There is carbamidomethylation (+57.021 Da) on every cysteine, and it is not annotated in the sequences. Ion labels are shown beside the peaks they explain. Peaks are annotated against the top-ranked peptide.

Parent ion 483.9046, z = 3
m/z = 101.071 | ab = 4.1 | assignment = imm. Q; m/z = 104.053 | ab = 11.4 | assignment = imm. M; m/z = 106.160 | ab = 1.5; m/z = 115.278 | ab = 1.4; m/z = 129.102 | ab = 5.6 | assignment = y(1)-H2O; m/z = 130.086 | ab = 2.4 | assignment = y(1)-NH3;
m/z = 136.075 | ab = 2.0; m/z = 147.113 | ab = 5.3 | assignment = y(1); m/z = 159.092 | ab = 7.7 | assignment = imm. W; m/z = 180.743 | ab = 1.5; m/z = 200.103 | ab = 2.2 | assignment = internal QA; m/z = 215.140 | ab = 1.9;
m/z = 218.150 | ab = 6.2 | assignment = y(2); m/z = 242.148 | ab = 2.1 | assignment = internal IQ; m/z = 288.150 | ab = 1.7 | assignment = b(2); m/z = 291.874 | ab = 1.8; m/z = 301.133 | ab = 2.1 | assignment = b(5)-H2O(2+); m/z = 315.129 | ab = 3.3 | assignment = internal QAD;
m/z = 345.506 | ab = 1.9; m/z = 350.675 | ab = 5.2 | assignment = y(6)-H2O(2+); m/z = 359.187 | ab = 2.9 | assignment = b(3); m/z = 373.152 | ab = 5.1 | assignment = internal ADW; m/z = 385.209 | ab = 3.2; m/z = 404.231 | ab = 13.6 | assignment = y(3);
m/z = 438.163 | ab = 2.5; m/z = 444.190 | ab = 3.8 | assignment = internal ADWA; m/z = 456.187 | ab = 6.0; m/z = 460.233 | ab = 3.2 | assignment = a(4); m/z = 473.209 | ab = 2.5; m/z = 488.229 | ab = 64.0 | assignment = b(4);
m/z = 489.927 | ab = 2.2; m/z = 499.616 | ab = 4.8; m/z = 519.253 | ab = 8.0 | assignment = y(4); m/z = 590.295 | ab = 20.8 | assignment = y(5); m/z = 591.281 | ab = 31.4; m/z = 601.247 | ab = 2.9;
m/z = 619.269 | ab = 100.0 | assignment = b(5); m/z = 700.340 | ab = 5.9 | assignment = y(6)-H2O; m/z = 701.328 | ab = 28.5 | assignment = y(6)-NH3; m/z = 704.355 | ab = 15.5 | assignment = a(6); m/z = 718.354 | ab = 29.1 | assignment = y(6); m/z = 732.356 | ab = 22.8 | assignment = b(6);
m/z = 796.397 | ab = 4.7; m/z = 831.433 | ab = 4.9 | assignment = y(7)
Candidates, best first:
* RMAEMIQADWAK, 0.99
Molecular formula: C62H100N18O18S2 | Matched intensity: 84% | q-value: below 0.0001 | Order not fixed by the main ion series: R1-M2

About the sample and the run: organism=Salmonella enterica subsp. enterica serovar Typhimurium str. 14028S. Experimental condition: strain: 14028s (NCTC 12023); genotype: wild type; material: whole cell lysate; treatment: growth temperature 20 °C; medium: LB medium. The peptides come from proteins digested with trypsin. Analysis was carried out on Q Exactive.